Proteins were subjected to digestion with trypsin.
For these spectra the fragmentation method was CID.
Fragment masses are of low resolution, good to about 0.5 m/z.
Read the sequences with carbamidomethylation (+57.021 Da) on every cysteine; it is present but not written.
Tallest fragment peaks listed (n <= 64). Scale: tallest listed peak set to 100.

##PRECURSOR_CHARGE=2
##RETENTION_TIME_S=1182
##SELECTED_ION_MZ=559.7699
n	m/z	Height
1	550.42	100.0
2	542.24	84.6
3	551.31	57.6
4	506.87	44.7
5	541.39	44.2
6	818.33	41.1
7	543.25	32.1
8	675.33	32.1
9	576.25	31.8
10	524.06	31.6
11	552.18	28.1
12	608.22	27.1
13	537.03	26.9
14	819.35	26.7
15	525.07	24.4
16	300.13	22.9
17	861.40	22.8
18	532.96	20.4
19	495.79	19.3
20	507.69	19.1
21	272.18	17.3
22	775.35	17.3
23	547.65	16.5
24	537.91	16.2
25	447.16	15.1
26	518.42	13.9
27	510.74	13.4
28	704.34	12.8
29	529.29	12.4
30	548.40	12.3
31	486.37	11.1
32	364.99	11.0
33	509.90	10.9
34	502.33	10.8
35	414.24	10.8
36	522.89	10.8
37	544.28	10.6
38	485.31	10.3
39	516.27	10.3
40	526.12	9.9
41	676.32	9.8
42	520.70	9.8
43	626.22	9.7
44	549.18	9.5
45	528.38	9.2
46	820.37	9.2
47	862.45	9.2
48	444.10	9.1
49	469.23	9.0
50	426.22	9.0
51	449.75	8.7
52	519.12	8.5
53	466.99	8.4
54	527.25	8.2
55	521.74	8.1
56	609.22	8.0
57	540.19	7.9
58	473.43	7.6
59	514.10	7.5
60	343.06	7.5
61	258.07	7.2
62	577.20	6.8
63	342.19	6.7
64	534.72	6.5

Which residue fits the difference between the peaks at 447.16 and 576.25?
For a gap of 129.09, the match is glutamate (E), with residue mass 129.04.

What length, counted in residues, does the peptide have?
12 residues.

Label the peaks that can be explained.
  258.07 b3
  342.19 y4-18
  343.06 y4-17
  426.22 b5-18
  444.10 b5
  447.16 y5
  495.79 y10^2
  550.42 prec-18^2
  576.25 y6
  577.20 y6 M+1
  675.33 y7
  676.32 y7 M+1
  861.40 y9
  862.45 y9 M+1

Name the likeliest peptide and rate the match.
1. AGEGEVESAAAK (99%)

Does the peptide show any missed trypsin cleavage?
No missed cleavages.

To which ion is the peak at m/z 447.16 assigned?
The m/z 447.16 peak is y5, meaning the last 5 residues (SAAAK), charge 1+.